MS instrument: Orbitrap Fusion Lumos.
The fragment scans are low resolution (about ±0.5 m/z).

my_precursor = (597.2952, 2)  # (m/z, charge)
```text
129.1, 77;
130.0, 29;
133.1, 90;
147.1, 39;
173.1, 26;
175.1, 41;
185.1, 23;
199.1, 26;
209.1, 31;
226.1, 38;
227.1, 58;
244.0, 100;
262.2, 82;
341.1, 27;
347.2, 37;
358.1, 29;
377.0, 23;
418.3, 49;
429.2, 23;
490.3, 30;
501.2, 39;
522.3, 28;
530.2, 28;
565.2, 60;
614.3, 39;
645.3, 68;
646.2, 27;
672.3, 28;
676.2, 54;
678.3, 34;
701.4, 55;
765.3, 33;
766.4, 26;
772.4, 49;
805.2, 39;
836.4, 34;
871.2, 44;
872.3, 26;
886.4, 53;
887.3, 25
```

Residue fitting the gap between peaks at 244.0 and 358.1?
The observed gap, 114.1, agrees with the residue mass of asparagine (N), 114.0.

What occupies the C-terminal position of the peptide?
It is lysine (K).

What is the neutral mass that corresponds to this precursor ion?
1192.576 Da, where the mass equals 2 times (m/z − 1.00728).

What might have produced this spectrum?
DQNASIM(ox)ASLK - 99%

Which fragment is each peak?
129.1 is y1-H2O; 147.1 is y1; 226.1 is b2-H2O; 244.0 is b2; 341.1 is b3-NH3; 347.2 is y3; 358.1 is b3; 418.3 is y4; 429.2 is b4; 565.2 is y5; 678.3 is y6; 765.3 is y7; 836.4 is y8

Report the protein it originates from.
Microtubule-associated protein 6 (Map6, Q63560), residues 791 to 801.

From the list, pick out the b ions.
b2, b3 and b4.